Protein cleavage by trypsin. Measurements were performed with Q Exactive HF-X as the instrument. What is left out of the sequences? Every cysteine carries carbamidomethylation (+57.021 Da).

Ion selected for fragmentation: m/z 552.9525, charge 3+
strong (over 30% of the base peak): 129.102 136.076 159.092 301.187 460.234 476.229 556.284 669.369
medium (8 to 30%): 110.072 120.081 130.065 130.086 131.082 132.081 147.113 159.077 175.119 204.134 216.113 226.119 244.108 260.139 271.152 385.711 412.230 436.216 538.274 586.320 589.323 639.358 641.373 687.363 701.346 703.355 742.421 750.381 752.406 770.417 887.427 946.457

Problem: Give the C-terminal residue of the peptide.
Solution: Residue: lysine (K).

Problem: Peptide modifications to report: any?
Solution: None to report.

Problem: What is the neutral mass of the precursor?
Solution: Evaluating 3 × (m/z − 1.00728) gives 1655.836 Da.

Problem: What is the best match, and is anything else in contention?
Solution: NRPTSITWDGLDPGK
Probability correct: 99%

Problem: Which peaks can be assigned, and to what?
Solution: y1-18 = 129.10, y1-17 = 130.09, y1 = 147.11, immonium W = 159.09, y2 = 204.13, b2 = 271.15, y3 = 301.19, b7^2 = 385.71, b5-18 = 538.27, b5 = 556.28, y6 = 586.32, a6 = 641.37, b6 = 669.37, y7 = 701.35, a7 = 742.42, b7-18 = 752.41, b7 = 770.42, y8 = 887.43